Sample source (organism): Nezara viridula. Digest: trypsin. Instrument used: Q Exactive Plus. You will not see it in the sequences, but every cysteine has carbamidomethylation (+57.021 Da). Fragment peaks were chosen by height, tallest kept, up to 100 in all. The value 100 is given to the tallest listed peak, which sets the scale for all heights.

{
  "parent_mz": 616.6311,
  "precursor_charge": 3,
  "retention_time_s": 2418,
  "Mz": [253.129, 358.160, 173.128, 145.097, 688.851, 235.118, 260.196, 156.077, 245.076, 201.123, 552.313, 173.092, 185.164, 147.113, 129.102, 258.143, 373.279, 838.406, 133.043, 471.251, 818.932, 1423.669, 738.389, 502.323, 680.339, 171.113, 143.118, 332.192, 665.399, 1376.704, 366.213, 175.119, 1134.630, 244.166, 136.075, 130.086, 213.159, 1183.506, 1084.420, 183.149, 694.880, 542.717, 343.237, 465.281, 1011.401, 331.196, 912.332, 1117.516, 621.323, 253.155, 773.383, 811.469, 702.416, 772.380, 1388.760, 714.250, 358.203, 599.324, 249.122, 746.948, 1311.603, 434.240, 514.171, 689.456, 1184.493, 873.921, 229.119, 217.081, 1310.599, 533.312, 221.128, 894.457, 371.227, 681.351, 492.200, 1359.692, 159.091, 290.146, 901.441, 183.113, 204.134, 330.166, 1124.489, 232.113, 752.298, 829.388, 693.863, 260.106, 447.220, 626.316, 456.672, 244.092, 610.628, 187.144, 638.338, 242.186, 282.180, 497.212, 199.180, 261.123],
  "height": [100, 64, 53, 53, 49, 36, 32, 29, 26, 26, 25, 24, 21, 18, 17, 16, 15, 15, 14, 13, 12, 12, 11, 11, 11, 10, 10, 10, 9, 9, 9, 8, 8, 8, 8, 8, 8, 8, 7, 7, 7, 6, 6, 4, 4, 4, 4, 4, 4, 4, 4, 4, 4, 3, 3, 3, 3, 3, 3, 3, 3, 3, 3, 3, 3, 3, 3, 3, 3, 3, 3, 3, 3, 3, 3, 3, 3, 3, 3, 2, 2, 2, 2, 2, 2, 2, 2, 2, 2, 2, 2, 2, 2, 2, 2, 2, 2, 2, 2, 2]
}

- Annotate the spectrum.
  156.077 is y(1)+ +H; 253.129 is y(2)+ +P; 366.213 is y(3)+ +L; 465.281 is y(4)+ +V; 552.313 is y(5)+ +S; 665.399 is y(6)+ +I; 1134.630 is y(10)+; 693.863 is y(12)++ +DH; 838.406 is y(14)++ +CE; 873.921 is y(15)++ +A; 173.092 is b(2)+ +TA; 714.250 is b(6)+; 1084.420 is b(9)+ +PLC; 542.717 is b(9)++; 235.118 is y(2)-H2O+; 829.388 is y(14)-H2O++; 145.097 is a(2)+; 610.628 is parent-H2O+++; 133.043 is imm. C(cam)

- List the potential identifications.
  TACEDHPLCVISVLPH
Confidence in the match: 99%
Other contenders: none close

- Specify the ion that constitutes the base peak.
  At m/z 253.129: y(2)+, corresponding to the last 2 residues (PH), charge 1+.

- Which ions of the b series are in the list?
  b2, b6 and b9.